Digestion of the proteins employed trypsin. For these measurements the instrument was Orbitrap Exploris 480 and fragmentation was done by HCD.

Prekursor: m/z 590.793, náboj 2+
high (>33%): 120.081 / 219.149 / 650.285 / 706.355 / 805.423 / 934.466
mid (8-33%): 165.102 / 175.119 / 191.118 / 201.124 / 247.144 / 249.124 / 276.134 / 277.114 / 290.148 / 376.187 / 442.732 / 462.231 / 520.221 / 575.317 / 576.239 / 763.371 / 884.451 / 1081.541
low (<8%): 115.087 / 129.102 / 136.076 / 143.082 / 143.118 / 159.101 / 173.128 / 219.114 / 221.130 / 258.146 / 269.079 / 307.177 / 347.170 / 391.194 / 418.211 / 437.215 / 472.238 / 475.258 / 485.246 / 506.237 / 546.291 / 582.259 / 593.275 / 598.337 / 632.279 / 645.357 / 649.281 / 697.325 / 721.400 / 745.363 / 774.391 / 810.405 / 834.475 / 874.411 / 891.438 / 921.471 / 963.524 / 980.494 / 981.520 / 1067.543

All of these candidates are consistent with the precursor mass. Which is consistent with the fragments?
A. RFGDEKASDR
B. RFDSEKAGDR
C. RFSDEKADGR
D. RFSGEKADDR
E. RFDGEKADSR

Candidate B, RFDSEKAGDR. How many b and y ions match? 3 for A, 8 for B, 6 for C, 3 for D and 1 for E.

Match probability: 98%
Fragment ions: 120.081 imm F | 175.119 y1 | 290.148 y2 | 347.170 y3 | 418.211 y4 | 437.215 b8-18^2 | 506.237 b4 | 546.291 y5 | 745.363 b6-18 | 763.371 b6 | 874.411 b8-17 | 891.438 b8